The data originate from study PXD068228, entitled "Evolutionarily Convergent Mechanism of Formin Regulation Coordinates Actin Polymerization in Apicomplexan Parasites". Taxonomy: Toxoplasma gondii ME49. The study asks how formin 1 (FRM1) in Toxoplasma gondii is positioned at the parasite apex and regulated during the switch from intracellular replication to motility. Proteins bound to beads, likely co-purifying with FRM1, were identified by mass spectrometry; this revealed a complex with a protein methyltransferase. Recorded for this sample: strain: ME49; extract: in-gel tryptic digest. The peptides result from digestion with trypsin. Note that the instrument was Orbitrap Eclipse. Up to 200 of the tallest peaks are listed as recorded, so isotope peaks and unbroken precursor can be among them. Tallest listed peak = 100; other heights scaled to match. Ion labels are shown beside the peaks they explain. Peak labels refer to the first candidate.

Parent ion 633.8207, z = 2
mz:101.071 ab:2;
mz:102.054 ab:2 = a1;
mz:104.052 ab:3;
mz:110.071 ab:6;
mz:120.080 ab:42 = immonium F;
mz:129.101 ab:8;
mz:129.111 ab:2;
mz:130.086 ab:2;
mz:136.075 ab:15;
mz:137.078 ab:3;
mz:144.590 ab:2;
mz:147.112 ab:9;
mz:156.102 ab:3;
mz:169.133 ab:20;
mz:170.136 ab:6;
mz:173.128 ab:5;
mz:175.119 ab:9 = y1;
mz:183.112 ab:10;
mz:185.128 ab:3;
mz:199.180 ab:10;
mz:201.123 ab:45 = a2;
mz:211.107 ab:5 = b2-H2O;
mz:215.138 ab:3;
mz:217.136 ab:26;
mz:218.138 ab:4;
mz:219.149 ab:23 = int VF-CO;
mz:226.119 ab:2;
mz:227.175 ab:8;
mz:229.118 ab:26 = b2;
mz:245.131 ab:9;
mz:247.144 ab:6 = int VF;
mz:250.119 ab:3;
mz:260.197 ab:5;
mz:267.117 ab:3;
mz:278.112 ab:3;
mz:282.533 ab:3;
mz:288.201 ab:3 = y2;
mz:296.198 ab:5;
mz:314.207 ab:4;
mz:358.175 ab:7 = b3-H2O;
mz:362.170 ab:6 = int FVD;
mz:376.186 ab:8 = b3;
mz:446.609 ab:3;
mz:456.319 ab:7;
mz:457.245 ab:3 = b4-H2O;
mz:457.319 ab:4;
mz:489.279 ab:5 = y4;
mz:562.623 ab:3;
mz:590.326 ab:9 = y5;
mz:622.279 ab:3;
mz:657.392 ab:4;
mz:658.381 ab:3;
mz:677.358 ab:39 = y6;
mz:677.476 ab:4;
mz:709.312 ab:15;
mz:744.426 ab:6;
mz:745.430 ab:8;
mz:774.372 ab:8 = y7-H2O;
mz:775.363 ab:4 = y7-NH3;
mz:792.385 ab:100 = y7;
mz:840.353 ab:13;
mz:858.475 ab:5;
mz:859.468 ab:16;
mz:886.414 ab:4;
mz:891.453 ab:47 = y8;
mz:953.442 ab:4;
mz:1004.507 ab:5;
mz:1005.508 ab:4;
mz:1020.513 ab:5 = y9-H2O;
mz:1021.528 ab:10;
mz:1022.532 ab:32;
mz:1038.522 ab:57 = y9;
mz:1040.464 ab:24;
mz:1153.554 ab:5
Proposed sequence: EVFVDSTNSLR
Certainty: 0.99
Not ruled out: none close
Mods: none
Backbone bonds with an ion: 8 of 10
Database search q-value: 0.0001
Organism: Toxoplasma gondii
Neutral mass: 1265.627 Da
Residues whose order the peaks leave open: E1-V2, N8-S9